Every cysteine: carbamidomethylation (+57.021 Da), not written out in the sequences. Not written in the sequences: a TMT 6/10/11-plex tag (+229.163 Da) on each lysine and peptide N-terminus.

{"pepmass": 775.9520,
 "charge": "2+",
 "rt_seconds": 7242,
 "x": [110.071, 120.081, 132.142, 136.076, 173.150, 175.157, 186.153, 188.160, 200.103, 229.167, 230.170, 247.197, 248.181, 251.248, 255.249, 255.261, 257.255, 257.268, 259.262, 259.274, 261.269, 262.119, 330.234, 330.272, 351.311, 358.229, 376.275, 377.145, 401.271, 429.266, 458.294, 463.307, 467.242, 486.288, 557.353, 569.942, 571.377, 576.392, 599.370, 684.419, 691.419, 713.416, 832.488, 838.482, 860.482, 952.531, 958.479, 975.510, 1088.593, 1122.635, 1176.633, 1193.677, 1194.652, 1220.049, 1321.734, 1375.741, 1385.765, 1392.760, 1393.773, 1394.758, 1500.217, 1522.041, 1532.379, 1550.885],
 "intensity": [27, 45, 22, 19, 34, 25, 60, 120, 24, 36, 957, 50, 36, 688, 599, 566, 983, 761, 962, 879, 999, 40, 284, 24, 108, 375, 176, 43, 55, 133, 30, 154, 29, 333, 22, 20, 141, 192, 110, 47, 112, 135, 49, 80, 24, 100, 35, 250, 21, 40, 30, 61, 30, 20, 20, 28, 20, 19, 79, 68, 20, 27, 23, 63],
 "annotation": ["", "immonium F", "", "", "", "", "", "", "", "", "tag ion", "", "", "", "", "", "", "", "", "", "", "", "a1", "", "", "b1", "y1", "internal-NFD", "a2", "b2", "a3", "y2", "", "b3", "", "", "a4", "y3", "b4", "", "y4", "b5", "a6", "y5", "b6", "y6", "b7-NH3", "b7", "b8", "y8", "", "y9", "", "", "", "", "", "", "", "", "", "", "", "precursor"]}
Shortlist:
* QAGINFDLSK (99%)
Calculated mass: 1549.8870 Da | Precursor mass error: +1.6 ppm | Intensity explained: 35% | From protein: Insulin-like growth factor 2 receptor (MGAL_10B031949, A0A8B6CYI6) | Species: Mytilus galloprovincialis | Neutral mass: 1549.889 Da | Residues the ladder does not order: none

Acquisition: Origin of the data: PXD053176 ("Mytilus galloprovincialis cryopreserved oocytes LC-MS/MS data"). The sample analysed here came from Mytilus galloprovincialis. Protease used: trypsin. The instrument in this experiment was LTQ Orbitrap Elite.